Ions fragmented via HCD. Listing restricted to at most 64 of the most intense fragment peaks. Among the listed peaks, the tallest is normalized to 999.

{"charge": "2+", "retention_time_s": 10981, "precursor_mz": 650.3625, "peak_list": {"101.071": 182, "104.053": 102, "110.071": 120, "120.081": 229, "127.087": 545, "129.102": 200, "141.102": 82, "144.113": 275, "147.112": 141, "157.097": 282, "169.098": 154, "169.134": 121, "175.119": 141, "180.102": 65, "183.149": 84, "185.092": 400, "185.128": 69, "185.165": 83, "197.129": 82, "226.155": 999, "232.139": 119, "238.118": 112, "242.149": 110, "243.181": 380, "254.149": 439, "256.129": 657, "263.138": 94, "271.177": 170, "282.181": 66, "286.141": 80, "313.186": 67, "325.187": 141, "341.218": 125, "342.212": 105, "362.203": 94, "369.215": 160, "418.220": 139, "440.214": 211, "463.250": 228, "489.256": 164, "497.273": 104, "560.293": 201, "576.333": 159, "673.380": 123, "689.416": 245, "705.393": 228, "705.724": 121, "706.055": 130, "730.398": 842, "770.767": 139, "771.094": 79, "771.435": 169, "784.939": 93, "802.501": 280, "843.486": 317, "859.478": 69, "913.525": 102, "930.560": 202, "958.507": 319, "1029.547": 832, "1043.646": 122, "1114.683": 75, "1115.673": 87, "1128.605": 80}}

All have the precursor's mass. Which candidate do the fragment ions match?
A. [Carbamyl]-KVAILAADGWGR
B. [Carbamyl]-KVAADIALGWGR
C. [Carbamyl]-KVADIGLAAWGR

Candidate C. Matching the b and y ions to the spectrum gives 8 for A, 8 for B and 13 for C.

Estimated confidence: 0.99
Labelled peaks:
730.398,y7
1029.547,y10
254.149,b2-NH3
243.181,a2
958.507,y9
843.486,y8
144.113,a1
440.214,b4-NH3
560.293,y5
271.177,b2
489.256,y4
325.187,b3-NH3
175.119,y1
418.220,y3
673.380,y6
232.139,y2
242.149,int(GLA)
342.212,b3
362.203,b7-NH3^2
286.141,int(VAD)
1128.605,y11
313.186,int(GLAA)